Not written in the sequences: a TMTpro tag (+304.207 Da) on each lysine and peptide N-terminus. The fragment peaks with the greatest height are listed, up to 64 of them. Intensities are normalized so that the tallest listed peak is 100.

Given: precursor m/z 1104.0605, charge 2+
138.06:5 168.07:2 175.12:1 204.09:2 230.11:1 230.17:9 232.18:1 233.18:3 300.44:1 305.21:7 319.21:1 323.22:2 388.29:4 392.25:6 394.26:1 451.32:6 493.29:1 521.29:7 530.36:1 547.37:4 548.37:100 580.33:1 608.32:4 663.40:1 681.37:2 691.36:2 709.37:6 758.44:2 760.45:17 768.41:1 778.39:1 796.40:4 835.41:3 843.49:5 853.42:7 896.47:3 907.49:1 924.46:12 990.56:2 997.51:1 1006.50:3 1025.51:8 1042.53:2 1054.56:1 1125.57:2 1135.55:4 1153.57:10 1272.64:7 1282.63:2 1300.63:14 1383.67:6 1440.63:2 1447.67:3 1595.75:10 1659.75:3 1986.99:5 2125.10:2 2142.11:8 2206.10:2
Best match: SESTSGATQFM[Oxidation]PDPK
How sure: 0.99
Theoretical neutral mass: 2206.1073 Da
Precursor error: -0.4 ppm
Share of listed intensity explained: 81%
Cleavages seen: 14 of 14
Protein: MICOS complex subunit MIC27 (APOOL, Q6UXV4)
Location: 235-249
Observed mass: 2206.106 Da
Stretches of unproven order: none
Assignments: 230.11 [internal-TQ]; 305.21 [cleaved tag]; 392.25 [b1]; 451.32 [y1]; 493.29 [a2]; 521.29 [b2]; 530.36 [y2-H2O]; 548.37 [y2]; 580.33 [a3]; 608.32 [b3]; 663.40 [y3]; 681.37 [a4]; 691.36 [b4-H2O]; 709.37 [b4]; 760.45 [y4]; 768.41 [a5]; 778.39 [b5-H2O]; 796.40 [b5]; 835.41 [b6-H2O]; 843.49 [y5-CH4SO]; 853.42 [b6]; 896.47 [a7]; 907.49 [y5]; 924.46 [b7]; 990.56 [y6-CH4SO]; 997.51 [a8]; 1025.51 [b8]; 1054.56 [y6]; 1125.57 [a9]; 1135.55 [b9-H2O]; 1153.57 [b9]; 1272.64 [a10]; 1282.63 [b10-H2O]; 1300.63 [b10]; 1383.67 [b11-CH4SO]; 1447.67 [b11]; 1595.75 [b13-CH4SO]; 1659.75 [b13]

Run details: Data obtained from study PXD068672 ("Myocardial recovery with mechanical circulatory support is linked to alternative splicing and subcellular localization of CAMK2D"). The sample was taken from Homo sapiens. Sample details: material: left ventricular myocardium. The peptides come from proteins digested with trypsin. Spectra from Q Exactive HF-X. The software merged each recognised isotope cluster into one peak at charge 1.